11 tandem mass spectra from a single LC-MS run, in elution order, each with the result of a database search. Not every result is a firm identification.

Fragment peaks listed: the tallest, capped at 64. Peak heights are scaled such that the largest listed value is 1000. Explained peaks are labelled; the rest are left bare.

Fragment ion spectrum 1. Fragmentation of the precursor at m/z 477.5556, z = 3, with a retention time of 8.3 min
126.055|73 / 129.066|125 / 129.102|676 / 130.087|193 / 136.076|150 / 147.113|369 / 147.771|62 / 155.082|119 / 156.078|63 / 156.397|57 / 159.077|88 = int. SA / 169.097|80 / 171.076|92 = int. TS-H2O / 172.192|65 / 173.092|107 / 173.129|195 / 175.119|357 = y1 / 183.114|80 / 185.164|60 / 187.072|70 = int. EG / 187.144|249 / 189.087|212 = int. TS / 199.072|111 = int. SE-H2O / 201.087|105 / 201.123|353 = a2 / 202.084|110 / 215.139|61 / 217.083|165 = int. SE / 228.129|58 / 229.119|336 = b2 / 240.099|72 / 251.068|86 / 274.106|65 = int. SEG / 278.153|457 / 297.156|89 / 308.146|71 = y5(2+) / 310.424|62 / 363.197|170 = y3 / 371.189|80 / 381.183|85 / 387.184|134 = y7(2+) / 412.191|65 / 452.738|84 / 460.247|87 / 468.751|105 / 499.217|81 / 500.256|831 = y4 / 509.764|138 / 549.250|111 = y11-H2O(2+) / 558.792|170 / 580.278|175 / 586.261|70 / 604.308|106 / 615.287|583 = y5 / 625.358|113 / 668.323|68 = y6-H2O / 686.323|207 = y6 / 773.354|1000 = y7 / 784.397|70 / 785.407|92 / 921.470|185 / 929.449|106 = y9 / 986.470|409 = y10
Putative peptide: IDSEGGVSAN(deam)HTSR
Posterior probability: 99%
Also possible: none close
Chemical formula: C56H91N19O25
Precursor error: +1.1 ppm

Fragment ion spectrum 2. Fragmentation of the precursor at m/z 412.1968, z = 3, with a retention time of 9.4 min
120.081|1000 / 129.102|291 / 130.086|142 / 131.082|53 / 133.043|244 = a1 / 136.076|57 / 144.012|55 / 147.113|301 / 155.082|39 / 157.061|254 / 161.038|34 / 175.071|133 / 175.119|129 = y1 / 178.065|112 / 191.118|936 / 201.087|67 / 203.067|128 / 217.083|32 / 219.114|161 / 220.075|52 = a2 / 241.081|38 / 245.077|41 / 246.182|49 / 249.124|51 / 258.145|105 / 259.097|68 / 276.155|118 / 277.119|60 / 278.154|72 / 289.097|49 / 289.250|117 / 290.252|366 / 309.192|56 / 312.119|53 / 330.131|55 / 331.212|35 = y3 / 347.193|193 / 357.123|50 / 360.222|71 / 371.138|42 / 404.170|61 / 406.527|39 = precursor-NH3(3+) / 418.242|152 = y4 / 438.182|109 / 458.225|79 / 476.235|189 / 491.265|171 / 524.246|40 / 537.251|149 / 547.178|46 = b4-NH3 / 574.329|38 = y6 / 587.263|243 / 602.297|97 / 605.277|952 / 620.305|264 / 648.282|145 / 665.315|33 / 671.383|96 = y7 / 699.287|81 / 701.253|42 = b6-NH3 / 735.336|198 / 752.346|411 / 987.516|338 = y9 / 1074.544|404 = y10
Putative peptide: C(cam)SC(cam)RPGVSGVR
Posterior probability: 99%
Also possible: none close
Chemical formula: C47H83N19O16S2
Precursor error: -1.7 ppm

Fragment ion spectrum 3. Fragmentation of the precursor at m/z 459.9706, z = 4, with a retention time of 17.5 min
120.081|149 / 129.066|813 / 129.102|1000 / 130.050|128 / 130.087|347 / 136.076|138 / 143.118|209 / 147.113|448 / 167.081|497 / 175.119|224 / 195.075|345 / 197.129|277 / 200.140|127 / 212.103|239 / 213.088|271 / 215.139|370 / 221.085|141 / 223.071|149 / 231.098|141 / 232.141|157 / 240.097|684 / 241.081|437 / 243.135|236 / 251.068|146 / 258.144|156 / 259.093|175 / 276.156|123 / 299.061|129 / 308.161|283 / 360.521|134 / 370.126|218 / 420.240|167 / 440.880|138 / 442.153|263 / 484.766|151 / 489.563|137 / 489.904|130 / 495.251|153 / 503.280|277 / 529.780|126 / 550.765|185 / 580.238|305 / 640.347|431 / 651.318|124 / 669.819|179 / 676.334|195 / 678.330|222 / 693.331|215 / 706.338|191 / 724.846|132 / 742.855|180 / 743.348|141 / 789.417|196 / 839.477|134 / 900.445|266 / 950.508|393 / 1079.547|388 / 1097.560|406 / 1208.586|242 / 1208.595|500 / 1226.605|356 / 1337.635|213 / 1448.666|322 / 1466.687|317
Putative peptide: unassigned

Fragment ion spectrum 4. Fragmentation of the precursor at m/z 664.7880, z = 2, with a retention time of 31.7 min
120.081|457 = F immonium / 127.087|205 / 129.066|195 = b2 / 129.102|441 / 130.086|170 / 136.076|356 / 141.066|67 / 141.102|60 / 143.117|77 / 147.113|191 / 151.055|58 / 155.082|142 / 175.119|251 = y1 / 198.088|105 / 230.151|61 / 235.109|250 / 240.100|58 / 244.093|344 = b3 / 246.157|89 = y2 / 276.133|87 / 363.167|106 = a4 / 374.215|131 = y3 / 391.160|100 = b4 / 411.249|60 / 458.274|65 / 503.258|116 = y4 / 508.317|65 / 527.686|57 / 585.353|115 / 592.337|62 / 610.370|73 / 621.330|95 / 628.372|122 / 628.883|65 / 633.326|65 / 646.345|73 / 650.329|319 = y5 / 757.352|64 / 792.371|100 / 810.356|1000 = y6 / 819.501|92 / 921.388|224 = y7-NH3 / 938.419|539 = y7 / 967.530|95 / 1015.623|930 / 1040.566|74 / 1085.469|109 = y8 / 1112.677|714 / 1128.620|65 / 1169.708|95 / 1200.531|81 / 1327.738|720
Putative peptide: GADFQC(cam)FQ(deam)QAR
Posterior probability: 95%
Also possible: none close
Chemical formula: C56H81N17O19S
Precursor error: -0.1 ppm

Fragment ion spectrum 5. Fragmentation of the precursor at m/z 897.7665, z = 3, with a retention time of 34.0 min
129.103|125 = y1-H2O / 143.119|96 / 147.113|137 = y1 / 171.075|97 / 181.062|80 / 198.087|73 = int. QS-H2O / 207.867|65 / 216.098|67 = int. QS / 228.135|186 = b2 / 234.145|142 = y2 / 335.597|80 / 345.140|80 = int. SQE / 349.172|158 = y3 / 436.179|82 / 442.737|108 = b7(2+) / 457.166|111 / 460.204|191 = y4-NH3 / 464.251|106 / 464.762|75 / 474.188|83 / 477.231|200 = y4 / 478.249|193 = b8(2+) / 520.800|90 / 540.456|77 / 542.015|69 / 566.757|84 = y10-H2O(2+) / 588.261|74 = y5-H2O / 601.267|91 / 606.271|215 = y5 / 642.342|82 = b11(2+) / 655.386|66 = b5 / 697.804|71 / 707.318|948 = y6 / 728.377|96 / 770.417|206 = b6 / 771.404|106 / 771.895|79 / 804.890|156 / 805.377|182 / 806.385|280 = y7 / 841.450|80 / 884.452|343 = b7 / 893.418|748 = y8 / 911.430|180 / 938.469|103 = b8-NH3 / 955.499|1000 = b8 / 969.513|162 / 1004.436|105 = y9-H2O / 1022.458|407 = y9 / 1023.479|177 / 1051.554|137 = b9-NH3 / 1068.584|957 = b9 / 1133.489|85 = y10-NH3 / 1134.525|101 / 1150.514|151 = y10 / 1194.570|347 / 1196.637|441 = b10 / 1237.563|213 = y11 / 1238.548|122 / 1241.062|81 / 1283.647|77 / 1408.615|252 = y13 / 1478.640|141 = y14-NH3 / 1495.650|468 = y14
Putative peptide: VQWK(me)VDNALQSGNSQESVTEQDSK
Posterior probability: 85%
Also possible: none close
Chemical formula: C112H179N33O44
Precursor error: -0.3 ppm

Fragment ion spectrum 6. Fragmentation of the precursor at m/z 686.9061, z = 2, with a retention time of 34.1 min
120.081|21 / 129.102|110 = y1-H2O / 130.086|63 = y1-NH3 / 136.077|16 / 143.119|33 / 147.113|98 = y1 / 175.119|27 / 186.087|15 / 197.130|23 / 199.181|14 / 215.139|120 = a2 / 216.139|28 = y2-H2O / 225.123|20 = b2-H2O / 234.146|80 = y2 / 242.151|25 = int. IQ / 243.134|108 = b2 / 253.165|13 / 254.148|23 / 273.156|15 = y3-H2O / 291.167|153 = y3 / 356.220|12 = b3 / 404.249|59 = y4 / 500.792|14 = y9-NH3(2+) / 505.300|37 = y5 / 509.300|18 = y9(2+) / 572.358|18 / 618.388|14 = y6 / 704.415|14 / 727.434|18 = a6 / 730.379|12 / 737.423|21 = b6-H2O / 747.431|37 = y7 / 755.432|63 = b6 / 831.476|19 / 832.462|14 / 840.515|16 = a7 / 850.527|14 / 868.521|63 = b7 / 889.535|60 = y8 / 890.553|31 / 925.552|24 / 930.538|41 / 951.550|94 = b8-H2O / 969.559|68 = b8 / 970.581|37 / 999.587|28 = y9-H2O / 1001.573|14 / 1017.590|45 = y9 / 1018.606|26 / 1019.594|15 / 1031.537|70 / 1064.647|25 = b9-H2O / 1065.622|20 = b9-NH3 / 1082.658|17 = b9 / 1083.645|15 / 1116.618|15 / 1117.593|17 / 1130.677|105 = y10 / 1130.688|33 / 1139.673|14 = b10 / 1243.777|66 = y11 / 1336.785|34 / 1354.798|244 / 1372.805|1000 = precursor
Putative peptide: ELIQK(me)ELTIGSK
Posterior probability: 85%
Also possible: none close
Chemical formula: C61H109N15O20
Precursor error: +0.2 ppm

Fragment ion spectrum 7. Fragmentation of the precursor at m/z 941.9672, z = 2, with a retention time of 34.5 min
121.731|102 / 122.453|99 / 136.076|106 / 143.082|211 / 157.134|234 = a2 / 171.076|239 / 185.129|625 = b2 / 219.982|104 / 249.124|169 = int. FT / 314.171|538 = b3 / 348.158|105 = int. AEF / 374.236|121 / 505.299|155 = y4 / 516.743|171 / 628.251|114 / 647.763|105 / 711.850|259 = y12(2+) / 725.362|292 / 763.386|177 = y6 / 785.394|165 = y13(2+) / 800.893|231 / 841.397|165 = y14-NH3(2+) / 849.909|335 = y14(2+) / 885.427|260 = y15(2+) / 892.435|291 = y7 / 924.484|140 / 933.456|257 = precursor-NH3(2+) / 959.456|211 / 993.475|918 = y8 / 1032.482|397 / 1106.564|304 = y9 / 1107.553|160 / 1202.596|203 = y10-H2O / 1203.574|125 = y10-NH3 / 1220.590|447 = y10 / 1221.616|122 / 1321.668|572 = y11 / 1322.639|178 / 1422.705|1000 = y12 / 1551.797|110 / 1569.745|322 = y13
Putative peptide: IAEFTTNLTEEEEK(me)SK
Posterior probability: 60%
Also possible: IAEFTTNLTEEEE(me)KSK 20%; IAEFTTNLTEEEEKSK(me) 5%
The doubt is over which residue is modified.

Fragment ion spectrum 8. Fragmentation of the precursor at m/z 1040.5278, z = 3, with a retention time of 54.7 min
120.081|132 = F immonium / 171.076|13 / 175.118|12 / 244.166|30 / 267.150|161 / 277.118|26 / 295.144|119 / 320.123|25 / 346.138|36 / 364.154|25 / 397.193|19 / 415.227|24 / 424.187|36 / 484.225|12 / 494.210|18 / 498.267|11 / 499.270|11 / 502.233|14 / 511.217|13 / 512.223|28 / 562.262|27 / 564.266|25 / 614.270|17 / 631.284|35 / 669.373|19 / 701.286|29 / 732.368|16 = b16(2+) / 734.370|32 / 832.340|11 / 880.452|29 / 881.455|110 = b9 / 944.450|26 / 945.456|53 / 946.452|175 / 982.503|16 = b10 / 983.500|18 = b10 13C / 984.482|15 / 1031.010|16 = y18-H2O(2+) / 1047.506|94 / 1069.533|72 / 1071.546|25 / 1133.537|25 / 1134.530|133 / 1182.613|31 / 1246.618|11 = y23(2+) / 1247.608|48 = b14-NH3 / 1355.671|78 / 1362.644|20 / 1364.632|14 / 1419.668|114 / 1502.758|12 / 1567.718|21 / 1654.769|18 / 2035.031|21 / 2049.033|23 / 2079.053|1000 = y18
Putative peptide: DLPSGRPGTTGPAGAQYTPHSHQFPRTRK via the M+2 peak
Posterior probability: 55%
Also possible: none close

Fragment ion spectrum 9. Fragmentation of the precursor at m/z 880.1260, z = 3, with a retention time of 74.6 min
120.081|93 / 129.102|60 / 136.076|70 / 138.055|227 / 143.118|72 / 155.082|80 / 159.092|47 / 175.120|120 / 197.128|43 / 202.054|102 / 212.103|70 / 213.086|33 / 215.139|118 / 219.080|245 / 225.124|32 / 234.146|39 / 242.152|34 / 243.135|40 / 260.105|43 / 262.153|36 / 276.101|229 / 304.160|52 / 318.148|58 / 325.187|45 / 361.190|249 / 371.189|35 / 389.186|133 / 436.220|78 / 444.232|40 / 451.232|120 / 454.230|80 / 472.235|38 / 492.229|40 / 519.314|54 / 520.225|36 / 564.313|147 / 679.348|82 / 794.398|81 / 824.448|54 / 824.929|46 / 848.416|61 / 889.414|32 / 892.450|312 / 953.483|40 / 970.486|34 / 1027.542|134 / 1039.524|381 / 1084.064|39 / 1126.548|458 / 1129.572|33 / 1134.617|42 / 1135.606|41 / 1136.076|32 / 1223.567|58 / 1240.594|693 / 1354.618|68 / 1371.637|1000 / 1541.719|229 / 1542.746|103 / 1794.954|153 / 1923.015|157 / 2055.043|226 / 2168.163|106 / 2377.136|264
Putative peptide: none found

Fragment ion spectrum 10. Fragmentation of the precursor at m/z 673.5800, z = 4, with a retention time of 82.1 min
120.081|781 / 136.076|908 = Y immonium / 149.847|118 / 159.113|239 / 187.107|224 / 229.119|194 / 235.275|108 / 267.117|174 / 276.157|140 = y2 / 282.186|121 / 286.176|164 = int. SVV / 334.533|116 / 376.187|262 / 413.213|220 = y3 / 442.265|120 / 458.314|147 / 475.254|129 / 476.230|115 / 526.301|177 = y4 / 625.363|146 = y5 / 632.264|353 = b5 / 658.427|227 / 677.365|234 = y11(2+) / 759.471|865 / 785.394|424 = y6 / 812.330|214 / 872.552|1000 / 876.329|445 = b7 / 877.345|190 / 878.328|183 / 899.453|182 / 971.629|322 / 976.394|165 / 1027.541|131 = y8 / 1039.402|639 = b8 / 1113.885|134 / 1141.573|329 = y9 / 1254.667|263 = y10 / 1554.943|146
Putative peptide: RM(ox)PC(cam)AEDYLSVVLNQ(deam)LC(cam)VLHEK
Posterior probability: 45%
Also possible: RM(ox)PC(cam)AEDYLSVVLN(deam)QLC(cam)VLHEK 30%; RMP(ox)C(cam)AEDYLSVVLNQ(deam)LC(cam)VLHEK 20%
The doubt is over which residue is modified.

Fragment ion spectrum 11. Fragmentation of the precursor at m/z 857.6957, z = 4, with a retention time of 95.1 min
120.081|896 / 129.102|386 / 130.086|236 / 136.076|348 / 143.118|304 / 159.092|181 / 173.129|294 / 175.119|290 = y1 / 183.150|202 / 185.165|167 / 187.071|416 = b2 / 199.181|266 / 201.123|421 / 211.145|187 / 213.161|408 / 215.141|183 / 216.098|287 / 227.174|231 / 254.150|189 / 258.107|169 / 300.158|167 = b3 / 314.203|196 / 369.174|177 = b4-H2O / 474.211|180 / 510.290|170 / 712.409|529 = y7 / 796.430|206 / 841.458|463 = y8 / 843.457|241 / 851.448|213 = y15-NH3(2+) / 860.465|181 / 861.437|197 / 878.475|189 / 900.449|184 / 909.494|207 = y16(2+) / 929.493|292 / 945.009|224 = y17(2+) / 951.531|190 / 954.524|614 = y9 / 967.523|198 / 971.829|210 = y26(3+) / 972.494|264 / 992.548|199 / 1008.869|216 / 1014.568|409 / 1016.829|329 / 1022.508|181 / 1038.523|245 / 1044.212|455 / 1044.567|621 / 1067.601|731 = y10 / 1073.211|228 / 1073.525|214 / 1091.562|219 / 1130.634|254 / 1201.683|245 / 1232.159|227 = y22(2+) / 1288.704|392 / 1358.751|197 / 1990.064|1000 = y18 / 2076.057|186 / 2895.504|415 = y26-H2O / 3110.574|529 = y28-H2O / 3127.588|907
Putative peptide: EGISQEALHTQMLTAVQEISH(cam)LIEPLANAAR
Posterior probability: 35%
Also possible: none close

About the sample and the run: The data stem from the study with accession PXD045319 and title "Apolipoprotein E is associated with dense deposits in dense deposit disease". organism=Homo sapiens. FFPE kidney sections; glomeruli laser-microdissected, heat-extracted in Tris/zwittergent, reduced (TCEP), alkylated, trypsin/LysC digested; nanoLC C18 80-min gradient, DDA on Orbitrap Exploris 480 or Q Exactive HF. Sample conditions: material: laser-microdissected glomeruli (FFPE kidney biopsy). The protease used was trypsin.